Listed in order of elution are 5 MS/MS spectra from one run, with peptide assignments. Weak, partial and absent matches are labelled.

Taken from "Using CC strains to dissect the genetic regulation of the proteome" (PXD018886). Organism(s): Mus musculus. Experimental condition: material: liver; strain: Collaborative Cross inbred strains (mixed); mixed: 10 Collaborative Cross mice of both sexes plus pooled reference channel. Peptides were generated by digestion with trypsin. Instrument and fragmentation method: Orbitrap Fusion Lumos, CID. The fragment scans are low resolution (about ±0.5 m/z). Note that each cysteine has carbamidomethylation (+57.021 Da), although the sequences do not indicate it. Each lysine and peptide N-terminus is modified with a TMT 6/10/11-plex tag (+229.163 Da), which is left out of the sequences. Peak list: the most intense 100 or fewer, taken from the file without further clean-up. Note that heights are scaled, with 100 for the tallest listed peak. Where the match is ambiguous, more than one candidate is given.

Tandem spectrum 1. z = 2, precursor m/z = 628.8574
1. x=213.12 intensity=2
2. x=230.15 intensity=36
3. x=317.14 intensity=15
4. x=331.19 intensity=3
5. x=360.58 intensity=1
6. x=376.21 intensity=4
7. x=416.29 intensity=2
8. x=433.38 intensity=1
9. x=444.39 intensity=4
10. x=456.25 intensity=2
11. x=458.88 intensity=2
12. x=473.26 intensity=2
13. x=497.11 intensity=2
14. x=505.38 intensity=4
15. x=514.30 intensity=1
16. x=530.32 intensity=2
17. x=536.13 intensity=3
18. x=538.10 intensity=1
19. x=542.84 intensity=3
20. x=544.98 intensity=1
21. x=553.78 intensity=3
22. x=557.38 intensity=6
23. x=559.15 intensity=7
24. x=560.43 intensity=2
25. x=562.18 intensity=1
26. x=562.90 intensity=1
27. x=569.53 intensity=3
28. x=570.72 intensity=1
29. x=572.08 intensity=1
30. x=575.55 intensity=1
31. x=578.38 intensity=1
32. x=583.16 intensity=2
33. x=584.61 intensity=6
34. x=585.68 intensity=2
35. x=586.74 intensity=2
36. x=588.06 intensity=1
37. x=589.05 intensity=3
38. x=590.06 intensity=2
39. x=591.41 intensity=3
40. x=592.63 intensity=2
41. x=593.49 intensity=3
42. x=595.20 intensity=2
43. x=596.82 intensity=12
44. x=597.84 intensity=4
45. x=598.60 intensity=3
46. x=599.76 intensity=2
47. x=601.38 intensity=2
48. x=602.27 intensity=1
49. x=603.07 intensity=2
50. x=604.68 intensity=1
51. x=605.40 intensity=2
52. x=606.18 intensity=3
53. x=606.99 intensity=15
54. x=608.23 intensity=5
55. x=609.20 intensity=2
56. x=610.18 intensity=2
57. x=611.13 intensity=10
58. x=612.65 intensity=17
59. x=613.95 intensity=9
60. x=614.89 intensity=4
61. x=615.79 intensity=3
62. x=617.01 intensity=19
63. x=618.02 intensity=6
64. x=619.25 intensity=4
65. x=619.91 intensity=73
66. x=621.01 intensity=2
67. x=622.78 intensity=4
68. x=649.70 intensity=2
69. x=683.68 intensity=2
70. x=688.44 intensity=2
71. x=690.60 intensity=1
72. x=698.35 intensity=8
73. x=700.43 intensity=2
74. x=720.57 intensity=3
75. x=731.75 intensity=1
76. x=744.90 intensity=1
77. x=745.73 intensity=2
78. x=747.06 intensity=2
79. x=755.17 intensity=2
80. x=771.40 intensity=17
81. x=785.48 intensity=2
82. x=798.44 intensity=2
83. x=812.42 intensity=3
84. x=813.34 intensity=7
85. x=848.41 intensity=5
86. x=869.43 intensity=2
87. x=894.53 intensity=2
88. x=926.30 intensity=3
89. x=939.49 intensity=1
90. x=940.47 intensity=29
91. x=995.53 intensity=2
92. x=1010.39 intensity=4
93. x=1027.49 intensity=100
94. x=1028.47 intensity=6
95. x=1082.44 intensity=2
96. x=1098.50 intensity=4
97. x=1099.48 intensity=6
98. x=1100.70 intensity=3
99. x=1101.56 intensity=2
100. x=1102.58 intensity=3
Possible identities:
1) LLLENGASPN [high, 98%]
Chemical formula: C52[13C]4H94N13[15N]O18 | Intensity explained: 48% | Source protein: Ankyrin-1 (Ank1, Q02357) | Order not shown by the fragments: L1-E4, P9-N10
Ion assignments: 230.15 y2, 317.14 y3, 559.15 y6, 619.91 precursor-18^2, 698.35 b4, 812.42 b5, 869.43 b6, 940.47 b7, 1010.39 b8-17, 1027.49 b8, 1028.47 b8 isotope

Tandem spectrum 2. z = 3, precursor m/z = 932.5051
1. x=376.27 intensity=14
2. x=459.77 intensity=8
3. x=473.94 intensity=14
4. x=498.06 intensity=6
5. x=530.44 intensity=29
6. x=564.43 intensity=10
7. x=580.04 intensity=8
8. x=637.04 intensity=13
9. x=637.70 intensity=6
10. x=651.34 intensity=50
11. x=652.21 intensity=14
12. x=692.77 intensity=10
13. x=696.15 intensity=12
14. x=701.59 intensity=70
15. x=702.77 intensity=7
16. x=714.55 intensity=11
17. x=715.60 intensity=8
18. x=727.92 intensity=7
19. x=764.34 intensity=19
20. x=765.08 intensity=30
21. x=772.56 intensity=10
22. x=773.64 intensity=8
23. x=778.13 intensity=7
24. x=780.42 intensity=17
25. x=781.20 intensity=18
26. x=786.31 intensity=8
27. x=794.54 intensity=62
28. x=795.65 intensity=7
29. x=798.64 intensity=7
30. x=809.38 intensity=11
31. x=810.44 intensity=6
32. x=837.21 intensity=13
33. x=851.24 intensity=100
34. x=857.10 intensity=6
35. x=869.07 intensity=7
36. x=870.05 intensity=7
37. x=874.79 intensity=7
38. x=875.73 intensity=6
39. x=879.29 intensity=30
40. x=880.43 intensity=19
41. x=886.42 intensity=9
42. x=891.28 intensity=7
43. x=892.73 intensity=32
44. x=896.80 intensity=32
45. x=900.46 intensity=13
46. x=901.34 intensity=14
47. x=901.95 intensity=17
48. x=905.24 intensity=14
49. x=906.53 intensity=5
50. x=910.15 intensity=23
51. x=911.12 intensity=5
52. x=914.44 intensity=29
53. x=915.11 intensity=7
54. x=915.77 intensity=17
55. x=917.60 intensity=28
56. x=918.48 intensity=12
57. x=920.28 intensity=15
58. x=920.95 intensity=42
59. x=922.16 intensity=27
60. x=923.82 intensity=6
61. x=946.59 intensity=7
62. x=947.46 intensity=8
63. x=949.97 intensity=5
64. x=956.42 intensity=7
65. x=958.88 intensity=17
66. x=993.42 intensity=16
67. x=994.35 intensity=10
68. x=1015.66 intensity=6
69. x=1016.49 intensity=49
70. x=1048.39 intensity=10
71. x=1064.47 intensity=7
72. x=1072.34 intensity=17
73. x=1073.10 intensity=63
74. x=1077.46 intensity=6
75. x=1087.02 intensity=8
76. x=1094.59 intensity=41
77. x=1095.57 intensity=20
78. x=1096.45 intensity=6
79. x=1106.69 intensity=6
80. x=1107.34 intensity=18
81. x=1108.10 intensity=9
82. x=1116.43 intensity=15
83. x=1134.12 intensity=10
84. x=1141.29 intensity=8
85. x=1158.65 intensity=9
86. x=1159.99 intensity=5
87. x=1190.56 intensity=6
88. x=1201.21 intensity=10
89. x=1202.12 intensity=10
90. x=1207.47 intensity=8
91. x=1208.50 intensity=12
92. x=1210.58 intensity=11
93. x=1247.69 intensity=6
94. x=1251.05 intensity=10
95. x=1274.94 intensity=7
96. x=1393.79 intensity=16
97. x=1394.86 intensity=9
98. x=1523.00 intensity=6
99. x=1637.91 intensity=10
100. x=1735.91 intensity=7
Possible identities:
1) HQSNIHLVNEWITN[Deamidated]DISSTK [very low, 35%]
2) HQSNIHLVN[Deamidated]EWITNDISSTK [very low, 30%]
3) HQSNIHLVNEWITNDISSTK at M+1 [very low, 20%]
The 1 Da shift has two readings: isotope or deamidation.
Ion assignments, taking the likeliest candidate: 376.27 y1, 473.94 b6^2, 530.44 b7^2, 564.43 y3, 580.04 b8^2, 637.04 b9^2, 651.34 y4, 652.21 y4 isotope, 696.15 b4, 701.59 b10^2, 764.34 y5, 794.54 b11^2, 809.38 b5, 810.44 b5 isotope, 851.24 b12^2, 869.07 y13^2, 879.29 y6, 880.43 y6 isotope, 901.95 b13^2, 946.59 b6, 949.97 b14-18^2, 958.88 b14^2, 1016.49 b15^2, 1073.10 b16^2, 1077.46 y8-18, 1116.43 b17^2, 1158.65 b8, 1159.99 b18^2, 1190.56 y9-18, 1208.50 y9, 1210.58 b19^2, 1637.91 y12

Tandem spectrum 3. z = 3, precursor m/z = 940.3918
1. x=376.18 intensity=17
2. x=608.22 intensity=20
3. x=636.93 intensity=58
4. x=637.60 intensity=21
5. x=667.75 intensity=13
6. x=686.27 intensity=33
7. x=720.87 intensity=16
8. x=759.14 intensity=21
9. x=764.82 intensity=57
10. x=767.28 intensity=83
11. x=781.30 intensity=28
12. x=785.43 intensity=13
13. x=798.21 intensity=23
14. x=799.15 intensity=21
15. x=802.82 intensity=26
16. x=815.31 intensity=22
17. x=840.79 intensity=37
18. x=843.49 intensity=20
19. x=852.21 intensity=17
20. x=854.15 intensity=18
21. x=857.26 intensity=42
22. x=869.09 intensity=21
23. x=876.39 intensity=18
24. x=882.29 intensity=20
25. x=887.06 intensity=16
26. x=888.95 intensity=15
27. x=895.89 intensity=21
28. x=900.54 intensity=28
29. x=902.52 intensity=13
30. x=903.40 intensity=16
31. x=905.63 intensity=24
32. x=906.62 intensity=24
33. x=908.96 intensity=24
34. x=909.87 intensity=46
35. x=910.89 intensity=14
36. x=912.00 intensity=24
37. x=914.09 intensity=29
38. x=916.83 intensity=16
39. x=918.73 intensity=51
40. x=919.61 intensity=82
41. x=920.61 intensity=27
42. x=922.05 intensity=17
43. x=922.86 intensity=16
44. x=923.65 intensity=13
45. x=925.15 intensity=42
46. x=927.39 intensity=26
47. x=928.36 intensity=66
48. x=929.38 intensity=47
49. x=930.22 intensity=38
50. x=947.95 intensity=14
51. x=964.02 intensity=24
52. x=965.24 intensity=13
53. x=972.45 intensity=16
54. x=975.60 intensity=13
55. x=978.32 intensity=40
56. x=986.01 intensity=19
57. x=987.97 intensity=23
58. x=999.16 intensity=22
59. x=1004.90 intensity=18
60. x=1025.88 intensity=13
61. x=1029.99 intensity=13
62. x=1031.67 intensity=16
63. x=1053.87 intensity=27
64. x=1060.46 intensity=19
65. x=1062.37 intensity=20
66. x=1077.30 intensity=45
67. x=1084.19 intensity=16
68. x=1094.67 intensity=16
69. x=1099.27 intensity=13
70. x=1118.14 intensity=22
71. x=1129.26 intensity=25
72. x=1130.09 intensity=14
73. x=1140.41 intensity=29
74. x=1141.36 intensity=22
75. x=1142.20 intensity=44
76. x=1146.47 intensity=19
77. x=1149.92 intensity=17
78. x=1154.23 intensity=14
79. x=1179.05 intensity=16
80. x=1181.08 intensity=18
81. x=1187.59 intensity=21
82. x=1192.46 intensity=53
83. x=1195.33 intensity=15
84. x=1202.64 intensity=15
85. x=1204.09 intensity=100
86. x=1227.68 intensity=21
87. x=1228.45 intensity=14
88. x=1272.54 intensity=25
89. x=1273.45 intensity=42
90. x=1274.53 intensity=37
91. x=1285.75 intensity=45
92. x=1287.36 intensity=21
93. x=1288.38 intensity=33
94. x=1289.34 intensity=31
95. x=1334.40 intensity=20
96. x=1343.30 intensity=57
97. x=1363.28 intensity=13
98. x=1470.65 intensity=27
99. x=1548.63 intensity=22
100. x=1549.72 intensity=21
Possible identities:
1) EMMCFPDFPYPDDFPNFM[Oxidation]HH [low, 45%]
Ion assignments: 636.93 y10^2, 767.28 y12^2, 781.30 b4, 798.21 y6, 840.79 y13^2, 927.39 y7-18, 928.36 b5, 929.38 b5 isotope, 1060.46 y8, 1140.41 b7, 1141.36 b7 isotope, 1272.54 y10, 1287.36 b8

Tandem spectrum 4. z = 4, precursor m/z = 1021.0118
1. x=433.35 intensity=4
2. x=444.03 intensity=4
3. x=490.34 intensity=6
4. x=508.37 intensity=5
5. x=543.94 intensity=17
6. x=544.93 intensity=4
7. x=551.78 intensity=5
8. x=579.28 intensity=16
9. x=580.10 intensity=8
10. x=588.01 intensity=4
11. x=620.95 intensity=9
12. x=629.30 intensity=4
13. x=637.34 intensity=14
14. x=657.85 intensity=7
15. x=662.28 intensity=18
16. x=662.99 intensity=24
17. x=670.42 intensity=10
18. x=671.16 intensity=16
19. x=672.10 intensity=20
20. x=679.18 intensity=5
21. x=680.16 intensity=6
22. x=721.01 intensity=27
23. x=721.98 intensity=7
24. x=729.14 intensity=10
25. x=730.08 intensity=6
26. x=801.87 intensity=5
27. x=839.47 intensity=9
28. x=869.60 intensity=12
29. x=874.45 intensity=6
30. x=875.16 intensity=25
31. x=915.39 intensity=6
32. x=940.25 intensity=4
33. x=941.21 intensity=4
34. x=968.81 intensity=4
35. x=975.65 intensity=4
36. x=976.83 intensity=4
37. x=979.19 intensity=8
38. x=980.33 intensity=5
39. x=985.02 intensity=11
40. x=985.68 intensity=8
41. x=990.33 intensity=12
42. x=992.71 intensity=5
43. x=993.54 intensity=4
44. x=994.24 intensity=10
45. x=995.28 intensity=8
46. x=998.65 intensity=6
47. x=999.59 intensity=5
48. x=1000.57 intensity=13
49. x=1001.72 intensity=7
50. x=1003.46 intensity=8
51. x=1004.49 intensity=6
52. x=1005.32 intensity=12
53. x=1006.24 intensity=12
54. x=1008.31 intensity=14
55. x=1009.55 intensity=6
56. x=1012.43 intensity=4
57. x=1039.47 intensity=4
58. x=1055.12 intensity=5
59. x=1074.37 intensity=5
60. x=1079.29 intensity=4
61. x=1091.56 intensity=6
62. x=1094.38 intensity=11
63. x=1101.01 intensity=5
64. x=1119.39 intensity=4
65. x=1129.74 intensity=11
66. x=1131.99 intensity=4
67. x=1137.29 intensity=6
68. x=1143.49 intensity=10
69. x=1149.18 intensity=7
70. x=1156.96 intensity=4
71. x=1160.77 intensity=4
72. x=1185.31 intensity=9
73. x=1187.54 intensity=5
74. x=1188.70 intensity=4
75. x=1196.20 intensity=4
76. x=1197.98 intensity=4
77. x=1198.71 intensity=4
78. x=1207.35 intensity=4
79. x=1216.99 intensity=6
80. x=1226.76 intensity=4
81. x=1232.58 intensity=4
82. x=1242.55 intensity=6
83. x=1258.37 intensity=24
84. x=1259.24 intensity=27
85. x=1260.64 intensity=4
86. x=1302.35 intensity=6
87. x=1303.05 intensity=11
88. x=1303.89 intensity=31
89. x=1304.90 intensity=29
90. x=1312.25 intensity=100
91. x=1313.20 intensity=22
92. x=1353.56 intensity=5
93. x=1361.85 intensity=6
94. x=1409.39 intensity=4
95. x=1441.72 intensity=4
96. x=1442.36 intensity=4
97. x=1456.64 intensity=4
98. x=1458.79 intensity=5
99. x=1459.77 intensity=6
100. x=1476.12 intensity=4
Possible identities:
1) MLHFQEAATTVPPM[Oxidation]CLLPNSHYEQVMTAFGGK at M+1 [medium, 80%]
Ion assignments: 433.35 y2, 490.34 y3, 543.94 b7^2, 579.28 b8^2, 637.34 y4, 1039.47 y8, 1458.79 b11, 1459.77 y11

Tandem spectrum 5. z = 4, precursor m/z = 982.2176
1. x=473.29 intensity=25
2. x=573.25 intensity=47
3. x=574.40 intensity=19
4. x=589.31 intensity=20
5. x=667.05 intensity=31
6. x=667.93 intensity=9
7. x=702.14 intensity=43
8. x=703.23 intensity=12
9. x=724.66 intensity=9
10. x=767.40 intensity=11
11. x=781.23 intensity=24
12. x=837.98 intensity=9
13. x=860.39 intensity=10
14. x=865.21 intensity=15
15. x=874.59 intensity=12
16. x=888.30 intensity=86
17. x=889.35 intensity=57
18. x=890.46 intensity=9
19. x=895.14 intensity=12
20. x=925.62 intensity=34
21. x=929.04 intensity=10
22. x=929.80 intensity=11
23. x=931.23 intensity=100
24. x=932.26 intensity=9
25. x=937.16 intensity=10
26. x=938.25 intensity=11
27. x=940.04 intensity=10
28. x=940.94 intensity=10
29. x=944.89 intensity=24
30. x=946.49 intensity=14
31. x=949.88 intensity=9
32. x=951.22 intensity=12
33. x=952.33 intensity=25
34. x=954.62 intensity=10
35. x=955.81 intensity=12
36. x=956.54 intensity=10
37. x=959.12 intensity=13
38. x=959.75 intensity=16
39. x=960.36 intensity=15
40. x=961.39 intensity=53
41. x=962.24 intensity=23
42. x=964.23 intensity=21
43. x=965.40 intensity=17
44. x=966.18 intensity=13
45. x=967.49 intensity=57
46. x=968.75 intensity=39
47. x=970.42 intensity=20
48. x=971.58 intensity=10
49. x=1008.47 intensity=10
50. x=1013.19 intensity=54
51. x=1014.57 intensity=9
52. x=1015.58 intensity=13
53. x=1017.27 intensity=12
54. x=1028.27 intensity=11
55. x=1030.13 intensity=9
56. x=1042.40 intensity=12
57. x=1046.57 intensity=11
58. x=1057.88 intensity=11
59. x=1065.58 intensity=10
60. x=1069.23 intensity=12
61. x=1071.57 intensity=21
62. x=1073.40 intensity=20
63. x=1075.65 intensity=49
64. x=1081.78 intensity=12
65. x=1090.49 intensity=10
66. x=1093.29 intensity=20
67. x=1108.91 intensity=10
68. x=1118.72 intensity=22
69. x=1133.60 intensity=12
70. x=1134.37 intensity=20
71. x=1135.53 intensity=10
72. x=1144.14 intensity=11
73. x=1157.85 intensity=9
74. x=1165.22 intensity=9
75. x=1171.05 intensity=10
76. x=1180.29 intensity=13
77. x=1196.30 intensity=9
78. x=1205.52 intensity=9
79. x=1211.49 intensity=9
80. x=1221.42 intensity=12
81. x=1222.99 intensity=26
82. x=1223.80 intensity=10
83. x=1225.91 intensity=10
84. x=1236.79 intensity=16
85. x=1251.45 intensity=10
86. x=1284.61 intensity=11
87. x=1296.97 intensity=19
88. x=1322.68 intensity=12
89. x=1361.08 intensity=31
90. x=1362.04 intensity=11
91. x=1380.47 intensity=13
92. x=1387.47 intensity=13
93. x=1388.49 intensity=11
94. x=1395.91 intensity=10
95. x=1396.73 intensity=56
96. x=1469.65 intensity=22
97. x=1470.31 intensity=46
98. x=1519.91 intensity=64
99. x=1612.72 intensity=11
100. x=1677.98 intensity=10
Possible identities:
1) HAQGGM[Oxidation]WYGVDINN[Deamidated]ENIADNFQAFVWEPAMVR [very low, 25%]
2) HAQ[Deamidated]GGM[Oxidation]WYGVDINNENIADNFQAFVWEPAMVR [very low, 20%]
3) HAQGGM[Oxidation]WYGVDINNEN[Deamidated]IADNFQAFVWEPAMVR [very low, 20%]
4) HAQGGM[Oxidation]WYGVDINNENIADNFQAFVWEPAMVR at M+1 [very low, 10%]
The 1 Da shift has two readings: isotope or deamidation.
Ion assignments, taking the likeliest candidate: 573.25 y5, 574.40 y5 isotope, 667.05 b10^2 or y11^2, 702.14 y6, 703.23 y6 isotope, 837.98 b13^2, 888.30 y7, 889.35 y7 isotope, 959.75 b15^2, 1013.19 b7, 1069.23 y18^2, 1073.40 b17^2, 1108.91 b18^2, 1134.37 y9, 1135.53 y9 isotope, 1205.52 y10, 1296.97 b21^2, 1361.08 b22^2, 1396.73 b23^2, 1470.31 b24^2, 1519.91 b25^2, 1612.72 b26^2